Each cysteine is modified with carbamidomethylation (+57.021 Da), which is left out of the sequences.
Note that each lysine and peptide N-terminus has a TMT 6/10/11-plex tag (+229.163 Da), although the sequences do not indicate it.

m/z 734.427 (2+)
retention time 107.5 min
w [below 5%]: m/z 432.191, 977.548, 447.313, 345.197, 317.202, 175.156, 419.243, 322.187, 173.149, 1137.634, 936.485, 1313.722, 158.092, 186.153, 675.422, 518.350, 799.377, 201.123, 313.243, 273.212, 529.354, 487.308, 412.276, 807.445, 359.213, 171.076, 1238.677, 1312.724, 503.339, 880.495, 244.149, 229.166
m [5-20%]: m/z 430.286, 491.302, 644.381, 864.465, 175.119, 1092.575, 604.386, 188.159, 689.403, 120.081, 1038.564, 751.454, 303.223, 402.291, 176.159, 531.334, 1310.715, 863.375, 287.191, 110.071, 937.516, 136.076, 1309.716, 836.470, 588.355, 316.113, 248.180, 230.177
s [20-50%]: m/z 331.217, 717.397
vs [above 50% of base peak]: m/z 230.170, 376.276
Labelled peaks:
* 120.081 = imm F
* 201.123 = internal VT
* 230.170 = intact tag
* 303.223 = a1
* 331.217 = b1
* 376.276 = y1
* 402.291 = a2
* 412.276 = b2-H2O
* 430.286 = b2
* 491.302 = y2
* 503.339 = a3
* 531.334 = b3
* 588.355 = b4
* 604.386 = y3
* 689.403 = a5
* 717.397 = b5
* 751.454 = y4
* 836.470 = a6
* 864.465 = b6
* 880.495 = y5
* 937.516 = y6
* 977.548 = b7
* 1038.564 = y7
* 1092.575 = b8
* 1137.634 = y8
Proposed peptide: TVTGEFIDK
How sure: firm
Lower-ranked matches: none found
Elemental formula: C61[13C]8H112N12[15N]2O20 | Explained intensity: 66% | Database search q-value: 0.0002 | Observed mass: 1466.839 Da

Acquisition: Sample: Sus scrofa domesticus. Recorded for this sample: material: lung tissue; tmt mix: control and hydrogen sulfide inhalation lung samples; fraction: fraction 4. Digestion: trypsin. Instrument = Orbitrap Fusion Lumos; fragmentation = HCD.